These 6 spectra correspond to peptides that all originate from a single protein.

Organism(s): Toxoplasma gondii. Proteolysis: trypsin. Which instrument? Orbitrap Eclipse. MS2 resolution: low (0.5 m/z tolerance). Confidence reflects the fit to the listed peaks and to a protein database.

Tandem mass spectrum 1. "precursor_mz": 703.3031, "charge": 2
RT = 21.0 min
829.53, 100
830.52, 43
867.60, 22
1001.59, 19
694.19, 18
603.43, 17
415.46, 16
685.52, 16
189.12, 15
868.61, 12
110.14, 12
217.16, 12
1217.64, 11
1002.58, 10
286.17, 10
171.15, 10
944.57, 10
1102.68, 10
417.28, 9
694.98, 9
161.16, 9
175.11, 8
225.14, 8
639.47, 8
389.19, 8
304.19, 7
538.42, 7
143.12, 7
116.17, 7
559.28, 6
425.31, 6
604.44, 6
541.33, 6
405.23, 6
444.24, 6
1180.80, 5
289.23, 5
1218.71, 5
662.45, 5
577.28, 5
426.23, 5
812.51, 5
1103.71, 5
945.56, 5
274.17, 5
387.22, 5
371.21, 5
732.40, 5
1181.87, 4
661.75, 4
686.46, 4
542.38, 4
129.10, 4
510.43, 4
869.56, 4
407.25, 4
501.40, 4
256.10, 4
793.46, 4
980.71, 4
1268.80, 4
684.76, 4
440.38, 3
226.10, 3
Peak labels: 175.11 = y(1)+ | 289.23 = y(2)+ | 417.28 = y(3)+ | 603.43 = y(4)+ | 732.40 = y(5)+ | 829.53 = y(6)+ | 415.46 = y(6)++ | 944.57 = y(7)+ | 1001.59 = y(8)+ | 501.40 = y(8)++ | 1102.68 = y(9)+ | 1217.64 = y(10)+ | 189.12 = b(2)+ | 304.19 = b(3)+ | 405.23 = b(4)+ | 577.28 = b(6)+ | 812.51 = y(6)-NH3+ | 171.15 = b(2)-H2O+ | 286.17 = b(3)-H2O+ | 387.22 = b(4)-H2O+ | 444.24 = b(5)-H2O+ | 559.28 = b(6)-H2O+ | 161.16 = a(2)+ | 694.19 = precursor-H2O++ | 604.44 = y(4)+ iso1 | 830.52 = y(6)+ iso1 | 945.56 = y(7)+ iso1 | 1002.58 = y(8)+ iso1 | 1103.71 = y(9)+ iso1 | 1218.71 = y(10)+ iso1
Match: STDTGDPEWQNR, 0.99

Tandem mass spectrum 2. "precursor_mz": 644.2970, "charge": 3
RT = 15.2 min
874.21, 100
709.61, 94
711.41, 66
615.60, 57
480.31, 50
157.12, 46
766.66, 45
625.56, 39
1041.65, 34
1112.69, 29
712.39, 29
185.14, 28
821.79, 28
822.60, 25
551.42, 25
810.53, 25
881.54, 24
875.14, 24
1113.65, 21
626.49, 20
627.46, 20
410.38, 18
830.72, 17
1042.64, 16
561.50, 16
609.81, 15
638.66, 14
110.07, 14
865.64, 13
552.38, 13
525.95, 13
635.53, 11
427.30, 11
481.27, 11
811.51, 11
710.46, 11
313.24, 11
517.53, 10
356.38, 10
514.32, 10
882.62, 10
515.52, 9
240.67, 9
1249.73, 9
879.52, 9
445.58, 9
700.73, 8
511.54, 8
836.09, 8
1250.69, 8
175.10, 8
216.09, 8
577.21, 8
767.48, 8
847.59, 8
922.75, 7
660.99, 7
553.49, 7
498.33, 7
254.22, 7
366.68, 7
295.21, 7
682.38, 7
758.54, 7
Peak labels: 175.10 = y(1)+ | 480.31 = y(4)+ | 551.42 = y(5)+ | 711.41 = y(6)+ | 356.38 = y(6)++ | 810.53 = y(7)+ | 881.54 = y(8)+ | 1041.65 = y(9)+ | 1112.69 = y(10)+ | 1249.73 = y(11)+ | 625.56 = y(11)++ | 660.99 = y(12)++ | 709.61 = y(13)++ | 766.66 = y(14)++ | 511.54 = y(14)+++ | 830.72 = y(15)++ | 874.21 = y(16)++ | 922.75 = y(17)++ | 615.60 = y(17)+++ | 185.14 = b(2)+ | 514.32 = b(5)+ | 682.38 = b(7)+ | 410.38 = b(8)++ | 525.95 = b(10)++ | 561.50 = b(11)++ | 254.22 = b(3)-H2O+ | 157.12 = a(2)+ or y(1)-H2O+ | 638.66 = precursor-H2O+++ | 110.07 = imm. H | 481.27 = y(4)+ iso1 | 712.39 = y(6)+ iso1 | 811.51 = y(7)+ iso1 | 882.62 = y(8)+ iso1 | 1042.64 = y(9)+ iso1 | 1113.65 = y(10)+ iso1 | 1250.69 = y(11)+ iso1
Match: SPSQNPAHAC(cam)AVC(cam)APHAR, 0.99

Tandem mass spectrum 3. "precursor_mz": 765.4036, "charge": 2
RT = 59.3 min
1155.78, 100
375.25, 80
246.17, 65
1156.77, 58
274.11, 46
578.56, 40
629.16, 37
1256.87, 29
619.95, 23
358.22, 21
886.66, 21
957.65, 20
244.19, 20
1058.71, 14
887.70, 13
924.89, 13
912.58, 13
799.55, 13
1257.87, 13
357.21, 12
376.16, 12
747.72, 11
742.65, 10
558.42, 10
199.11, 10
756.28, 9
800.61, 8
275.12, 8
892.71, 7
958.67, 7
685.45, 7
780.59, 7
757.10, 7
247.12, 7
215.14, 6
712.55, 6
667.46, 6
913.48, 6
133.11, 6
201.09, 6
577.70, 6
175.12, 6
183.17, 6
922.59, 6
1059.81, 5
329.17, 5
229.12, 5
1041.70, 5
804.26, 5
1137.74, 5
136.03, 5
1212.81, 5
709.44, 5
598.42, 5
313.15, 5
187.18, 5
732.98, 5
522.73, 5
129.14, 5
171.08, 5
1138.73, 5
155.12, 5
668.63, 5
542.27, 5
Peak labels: 244.19 = y(2)+ | 358.22 = y(3)+ | 558.42 = y(5)+ | 742.65 = y(7)+ | 799.55 = y(8)+ | 886.66 = y(9)+ | 957.65 = y(10)+ | 1058.71 = y(11)+ | 1155.78 = y(12)+ | 578.56 = y(12)++ | 1256.87 = y(13)+ | 685.45 = y(14)++ | 274.11 = b(2)+ | 375.25 = b(3)+ | 129.14 = y(1)-H2O+ | 1137.74 = y(12)-H2O+ | 619.95 = y(13)-H2O++ | 357.21 = b(3)-H2O+ | 133.11 = a(1)+ | 246.17 = a(2)+ | 629.16 = y(13)++ or y(6)+ | 756.28 = precursor-H2O++ | 376.16 = b(3)+ iso1 | 800.61 = y(8)+ iso1 | 887.70 = y(9)+ iso1 | 958.67 = y(10)+ iso1 | 1059.81 = y(11)+ iso1 | 1156.77 = y(12)+ iso1 | 1257.87 = y(13)+ iso1
Match: C(cam)LTPTASGLASLNPK, 0.99

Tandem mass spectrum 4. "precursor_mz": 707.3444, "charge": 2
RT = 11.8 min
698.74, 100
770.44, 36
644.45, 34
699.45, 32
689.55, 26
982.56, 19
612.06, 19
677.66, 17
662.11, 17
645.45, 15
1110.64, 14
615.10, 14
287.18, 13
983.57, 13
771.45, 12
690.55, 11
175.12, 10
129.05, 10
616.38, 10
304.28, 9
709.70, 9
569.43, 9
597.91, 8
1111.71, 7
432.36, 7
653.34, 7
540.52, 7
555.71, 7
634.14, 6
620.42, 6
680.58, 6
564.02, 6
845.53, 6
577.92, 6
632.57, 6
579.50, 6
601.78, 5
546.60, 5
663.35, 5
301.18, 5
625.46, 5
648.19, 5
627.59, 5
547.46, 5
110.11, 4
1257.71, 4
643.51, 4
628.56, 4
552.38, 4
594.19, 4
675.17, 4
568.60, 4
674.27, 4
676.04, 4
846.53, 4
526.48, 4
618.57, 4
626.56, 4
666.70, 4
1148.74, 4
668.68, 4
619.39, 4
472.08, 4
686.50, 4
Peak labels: 175.12 = y(1)+ | 569.43 = y(4)+ | 770.44 = y(6)+ | 982.56 = y(8)+ | 1110.64 = y(9)+ | 304.28 = b(2)+ | 432.36 = b(3)+ | 644.45 = b(5)+ | 845.53 = b(7)+ | 552.38 = y(4)-NH3+ | 287.18 = b(2)-NH3+ | 616.38 = a(5)+ | 698.74 = precursor-H2O++ | 110.11 = imm. H | 645.45 = b(5)+ iso1 | 771.45 = y(6)+ iso1 | 846.53 = b(7)+ iso1 | 983.57 = y(8)+ iso1 | 1111.71 = y(9)+ iso1
Match: FRKPDSNPHC(cam)R, 0.99

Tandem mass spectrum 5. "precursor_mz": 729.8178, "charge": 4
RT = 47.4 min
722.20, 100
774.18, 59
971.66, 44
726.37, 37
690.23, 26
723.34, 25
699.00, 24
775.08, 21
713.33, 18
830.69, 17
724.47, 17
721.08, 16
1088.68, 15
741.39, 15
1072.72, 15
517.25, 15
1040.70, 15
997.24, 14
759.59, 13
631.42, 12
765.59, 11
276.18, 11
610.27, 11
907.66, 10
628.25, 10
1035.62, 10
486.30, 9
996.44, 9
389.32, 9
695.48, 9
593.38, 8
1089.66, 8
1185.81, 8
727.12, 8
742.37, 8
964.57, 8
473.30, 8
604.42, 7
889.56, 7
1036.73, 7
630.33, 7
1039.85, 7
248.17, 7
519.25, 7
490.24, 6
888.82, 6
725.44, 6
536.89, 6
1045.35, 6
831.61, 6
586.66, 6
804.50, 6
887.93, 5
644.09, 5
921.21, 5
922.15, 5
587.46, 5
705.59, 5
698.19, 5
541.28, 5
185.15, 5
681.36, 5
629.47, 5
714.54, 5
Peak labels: 604.42 = y(5)+ | 804.50 = y(7)+ | 1035.62 = y(9)+ | 774.18 = y(13)++ | 830.69 = y(14)++ | 887.93 = y(15)++ | 996.44 = y(17)++ | 1039.85 = y(18)++ | 1088.68 = y(19)++ | 726.37 = y(19)+++ | 541.28 = b(4)+ | 628.25 = b(5)+ | 741.39 = b(6)+ | 610.27 = b(5)-H2O+ | 713.33 = a(6)+ | 742.37 = b(6)+ iso1 | 1036.73 = y(9)+ iso1
Match: EHNC(cam)SIPSGC(cam)DLPYNHAC(cam)SIAQTER, 0.99

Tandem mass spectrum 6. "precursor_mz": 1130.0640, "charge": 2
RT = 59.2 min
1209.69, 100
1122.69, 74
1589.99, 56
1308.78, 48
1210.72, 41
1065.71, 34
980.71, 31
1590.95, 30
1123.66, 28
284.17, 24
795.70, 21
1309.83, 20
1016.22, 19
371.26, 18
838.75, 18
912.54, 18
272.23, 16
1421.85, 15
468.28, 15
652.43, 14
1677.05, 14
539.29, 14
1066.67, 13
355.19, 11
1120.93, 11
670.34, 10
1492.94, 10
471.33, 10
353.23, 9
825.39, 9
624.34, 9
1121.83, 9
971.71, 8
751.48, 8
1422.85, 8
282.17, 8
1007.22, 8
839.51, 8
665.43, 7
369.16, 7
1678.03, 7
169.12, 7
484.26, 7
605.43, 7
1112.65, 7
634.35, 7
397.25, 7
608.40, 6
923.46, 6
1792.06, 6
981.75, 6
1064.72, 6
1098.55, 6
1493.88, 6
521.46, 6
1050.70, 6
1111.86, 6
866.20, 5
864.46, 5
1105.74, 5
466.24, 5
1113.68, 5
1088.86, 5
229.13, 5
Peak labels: 471.33 = y(4)+ | 608.40 = y(5)+ | 665.43 = y(6)+ | 825.39 = y(7)+ | 912.54 = y(8)+ | 1122.69 = y(10)+ | 1209.69 = y(11)+ | 605.43 = y(11)++ | 1308.78 = y(12)+ | 1421.85 = y(13)+ | 1492.94 = y(14)+ | 1589.99 = y(15)+ | 795.70 = y(15)++ | 1677.05 = y(16)+ | 1792.06 = y(17)+ | 980.71 = y(19)++ | 1016.22 = y(20)++ | 229.13 = b(2)+ | 397.25 = b(4)+ | 468.28 = b(5)+ | 670.34 = b(7)+ | 1050.70 = b(11)+ | 1105.74 = y(10)-NH3+ | 971.71 = y(19)-H2O++ | 1007.22 = y(20)-H2O++ | 1064.72 = y(21)-H2O++ | 282.17 = b(3)-H2O+ | 652.43 = b(7)-H2O+ | 272.23 = a(3)+ or y(2)+ | 1123.66 = y(10)+ iso1 | 1210.72 = y(11)+ iso1 | 1309.83 = y(12)+ iso1 | 1422.85 = y(13)+ iso1 | 1493.88 = y(14)+ iso1 | 1590.95 = y(15)+ iso1 | 1678.03 = y(16)+ iso1
Match: LDAPADSPALVSPLSC(cam)GHAQPR, 0.99

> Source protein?
Uncharacterized protein (TGME49_246590, S8EV55).

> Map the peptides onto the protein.
FRKPDSNPHCR (50-60), LDAPADSPALVSPLSCGHAQPR (61-82), EHNCSIPSGCDLPYNHACSIAQTER (235-259), SPSQNPAHACAVCAPHAR (277-294), STDTGDPEWQNR (378-389), CLTPTASGLASLNPK (404-418).

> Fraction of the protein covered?
Of 447 residues, they cover 103 (23%).